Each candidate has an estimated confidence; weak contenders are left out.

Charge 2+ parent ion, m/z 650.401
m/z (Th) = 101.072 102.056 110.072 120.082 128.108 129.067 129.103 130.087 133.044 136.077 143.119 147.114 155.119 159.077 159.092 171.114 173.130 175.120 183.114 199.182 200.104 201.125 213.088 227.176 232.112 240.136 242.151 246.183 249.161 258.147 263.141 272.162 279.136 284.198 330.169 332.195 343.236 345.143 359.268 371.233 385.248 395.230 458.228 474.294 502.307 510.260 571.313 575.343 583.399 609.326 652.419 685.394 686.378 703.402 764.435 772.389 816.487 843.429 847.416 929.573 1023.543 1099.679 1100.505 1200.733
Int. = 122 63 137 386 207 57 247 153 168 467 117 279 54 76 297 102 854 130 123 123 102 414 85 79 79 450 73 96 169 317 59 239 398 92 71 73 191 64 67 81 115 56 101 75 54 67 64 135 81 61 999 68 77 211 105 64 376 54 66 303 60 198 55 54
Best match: VTGLLLQTDIVK, probability 99%
Modifications: none; Intensity explained: 50%; Cleavages seen: 11 of 11; Species: Candida albicans; Order taken from the database: none
Peaks accounted for:
imm(Q) 101.07
y1-H2O+ 129.10
y1-NH3+ 130.09
y1+ 147.11
a2+ 173.13
b2-H2O+ 183.11
b2+ 201.13
b3-H2O+ 240.14
y2+ 246.18
b3+ 258.15
TGL internal 272.16
GLL internal 284.20
TDI internal 330.17
a4+ 343.24
QTD internal 345.14
y3+ 359.27
b4+ 371.23
TGLL internal 385.25
y4+ 474.29
y5+ 575.34
y6-H2O+ 685.39
y6-NH3+ 686.38
y6+ 703.40
y7+ 816.49
y8+ 929.57
y10+ 1099.68
y11+ 1200.73
Another precursor seems to contribute: SLGAEAYVDFTK (2+), giving y3+ 395.23, b5+ 458.23, y4+ 510.26, y5+ 609.33, y6+ 772.39, y7+ 843.43

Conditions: Source organism: Candida albicans. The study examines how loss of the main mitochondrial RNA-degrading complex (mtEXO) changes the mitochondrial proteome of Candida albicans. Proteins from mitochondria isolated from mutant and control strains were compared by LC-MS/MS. Experimental condition: material: isolated mitochondria; extract: FASP trypsin digest. The protease used was trypsin. Tandem mass spectra were obtained on LTQ Orbitrap Elite by means of HCD fragmentation.